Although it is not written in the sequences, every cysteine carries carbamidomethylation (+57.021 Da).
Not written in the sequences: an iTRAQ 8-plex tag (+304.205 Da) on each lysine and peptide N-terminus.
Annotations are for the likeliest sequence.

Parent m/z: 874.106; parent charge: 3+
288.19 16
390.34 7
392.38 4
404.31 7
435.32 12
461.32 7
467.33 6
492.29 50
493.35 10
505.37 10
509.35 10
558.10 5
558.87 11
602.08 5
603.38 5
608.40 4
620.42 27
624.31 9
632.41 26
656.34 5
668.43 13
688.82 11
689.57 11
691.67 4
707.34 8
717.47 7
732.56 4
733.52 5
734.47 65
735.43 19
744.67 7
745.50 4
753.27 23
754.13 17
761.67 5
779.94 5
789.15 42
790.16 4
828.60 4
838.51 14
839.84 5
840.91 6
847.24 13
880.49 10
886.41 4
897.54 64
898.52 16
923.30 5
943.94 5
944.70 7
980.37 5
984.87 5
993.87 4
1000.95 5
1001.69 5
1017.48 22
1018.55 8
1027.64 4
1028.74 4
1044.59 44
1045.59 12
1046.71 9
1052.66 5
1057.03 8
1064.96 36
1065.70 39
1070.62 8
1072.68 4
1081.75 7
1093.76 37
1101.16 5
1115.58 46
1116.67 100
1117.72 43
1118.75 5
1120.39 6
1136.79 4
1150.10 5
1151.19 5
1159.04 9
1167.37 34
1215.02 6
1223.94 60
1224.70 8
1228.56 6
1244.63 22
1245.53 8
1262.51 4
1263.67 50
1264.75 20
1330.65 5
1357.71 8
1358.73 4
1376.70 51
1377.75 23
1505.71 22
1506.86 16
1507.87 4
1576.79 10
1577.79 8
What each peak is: y2 +IR = 288.19; y3 +F = 435.32; y4 +G = 492.29; y5 +Q = 620.42; y6 +N = 734.47; y7 +Y = 897.54; y8 +M[Oxidation] = 1044.59; y9 +A = 1115.58; y10 +E = 1244.63; y11 +L = 1357.71; b1 +S = 392.38; b2 +I = 505.37; b3 +Y = 668.43; b6 +SDF = 1017.48; b6^2+ = 509.35; b7 +V = 1116.67; b8 +F = 1263.67; b8^2+ = 632.41; b9 +L = 1376.70; b9^2+ = 688.82; b10 +E = 1505.71; b11 +A = 1576.79; b11^2+ = 789.15; b15^2+ = 1064.96; b16^2+ +G = 1093.76; b17^2+ +F = 1167.37; b18^2+ +I = 1223.94; y5-NH3 = 603.38; y6-NH3 = 717.47; y7-NH3 = 880.49; b11-H2O^2+ = 779.94; y12^2+ or b10^2+ = 753.27; y4 isotope = 493.35; y6 isotope = 735.43; y7 isotope = 898.52; b6 isotope = 1018.55; y8 isotope = 1045.59; b7 isotope = 1117.72; y10 isotope = 1245.53; b8 isotope = 1264.75; b9 isotope = 1377.75; b10 isotope = 1506.86; b11 isotope = 1577.79
Plausible peptides:
1. SIYSDFVFLEAM[Oxidation]YNQGFIR 99%
Modified residues: oxidation on M12; Molecular formula: C115[13C]7H178N27[15N]O34S; Bonds covered: 16 of 18; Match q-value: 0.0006; Measured neutral mass: 2619.296 Da

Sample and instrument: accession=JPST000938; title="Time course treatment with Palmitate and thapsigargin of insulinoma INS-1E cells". Taxonomy: Rattus rattus. Sample details: material: INS-1E insulinoma cells; strain: INS-1E. Proteins were proteolysed with trypsin. The mass spectrometer used was LTQ Orbitrap Velos, with CID as the fragmentation method. Fragments were measured at unit resolution, so match them within 0.5 m/z.